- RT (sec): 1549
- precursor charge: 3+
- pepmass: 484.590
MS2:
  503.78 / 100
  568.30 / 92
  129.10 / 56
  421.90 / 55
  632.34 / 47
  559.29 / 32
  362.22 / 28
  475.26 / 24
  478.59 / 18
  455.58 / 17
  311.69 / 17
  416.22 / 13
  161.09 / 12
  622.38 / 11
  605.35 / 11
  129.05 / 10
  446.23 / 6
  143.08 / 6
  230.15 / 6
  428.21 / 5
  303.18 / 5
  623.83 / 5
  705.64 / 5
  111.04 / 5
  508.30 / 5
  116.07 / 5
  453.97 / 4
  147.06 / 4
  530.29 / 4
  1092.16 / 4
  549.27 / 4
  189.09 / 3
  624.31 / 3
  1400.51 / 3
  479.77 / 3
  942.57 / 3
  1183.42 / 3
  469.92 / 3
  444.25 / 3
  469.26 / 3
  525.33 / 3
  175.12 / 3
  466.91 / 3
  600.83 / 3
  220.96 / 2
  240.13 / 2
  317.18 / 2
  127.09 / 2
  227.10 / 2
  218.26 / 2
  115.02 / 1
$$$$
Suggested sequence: STKEGPETPPRPR (0.99)
Modified residues: none
Chemical formula: C61H102N20O21
Calculated mass: 1450.7528 Da
Matched intensity: 76%
Backbone bonds with an ion: 9 of 12
Protein: GAS2-like protein 1 (GAS2L1, Q99501)
Protein positions: 327-339
Species: Homo sapiens
Observed mass: 1450.748 Da
Stretches of unproven order: P6-E7, P10-P12
Ions assigned:
* 161.09 = a2
* 175.12 = y1
* 189.09 = b2
* 227.10 = internal PE
* 230.15 = internal TK
* 303.18 = y5-NH3²⁺
* 311.69 = y5²⁺
* 317.18 = b3
* 362.22 = y6²⁺
* 421.90 = y11³⁺
* 428.21 = b4-H2O
* 446.23 = b4
* 455.58 = y12³⁺
* 475.26 = y8²⁺
* 478.59 = p-H2O³⁺
* 503.78 = y9²⁺
* 508.30 = y4-NH3
* 525.33 = y4
* 559.29 = y10-H2O²⁺
* 568.30 = y10²⁺
* 605.35 = y5-NH3
* 622.38 = y5
* 623.83 = y11-NH3²⁺
* 632.34 = y11²⁺

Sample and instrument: The sample under study is from Homo sapiens. Proteolysis was carried out with trypsin. Fragmentation used: HCD.